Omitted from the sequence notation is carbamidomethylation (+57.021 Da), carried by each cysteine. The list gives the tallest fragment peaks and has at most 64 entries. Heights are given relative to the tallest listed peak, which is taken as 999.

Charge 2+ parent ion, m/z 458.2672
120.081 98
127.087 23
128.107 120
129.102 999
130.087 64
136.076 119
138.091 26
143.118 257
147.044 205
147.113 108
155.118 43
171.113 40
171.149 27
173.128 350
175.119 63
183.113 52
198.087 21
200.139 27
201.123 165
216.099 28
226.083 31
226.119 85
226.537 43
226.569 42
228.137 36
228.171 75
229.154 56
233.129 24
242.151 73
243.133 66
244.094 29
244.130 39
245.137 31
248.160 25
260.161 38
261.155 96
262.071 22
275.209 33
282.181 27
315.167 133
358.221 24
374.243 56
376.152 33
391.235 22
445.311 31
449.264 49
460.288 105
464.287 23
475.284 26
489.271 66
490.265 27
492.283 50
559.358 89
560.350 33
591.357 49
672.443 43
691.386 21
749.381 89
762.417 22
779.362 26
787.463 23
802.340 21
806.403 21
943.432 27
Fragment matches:
| m/z | ion |
|---|---|
| 175.119 | y1 |
| 460.288 | y4 |
| 559.358 | y5 |
| 672.443 | y6 |
| 787.463 | y7 |
| 244.094 | b2 |
| 226.083 | b2-18 |
| 216.099 | a2 |
| 449.264 | prec-18(2+) |
Rank 1: QDIVTAIR (confidence 85%)
Modified residues: none; Formula: C39H70N12O13; Calculated mass: 914.5185 Da; Mass error: +1.4 ppm; Share of listed intensity explained: 10%; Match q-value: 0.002; From protein: Amidohydrolase, imidazolonepropionase (Ferpe_0662, H9UB97); Protein positions: 228-235

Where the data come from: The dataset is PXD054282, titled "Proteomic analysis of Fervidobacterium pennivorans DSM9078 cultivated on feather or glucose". The origin of the sample is Fervidobacterium pennivorans DSM 9078. Recorded for this sample: strain: DSM 9078; genome: CP003260. Protease for the digest: trypsin. The instrument used was Orbitrap Exploris 480.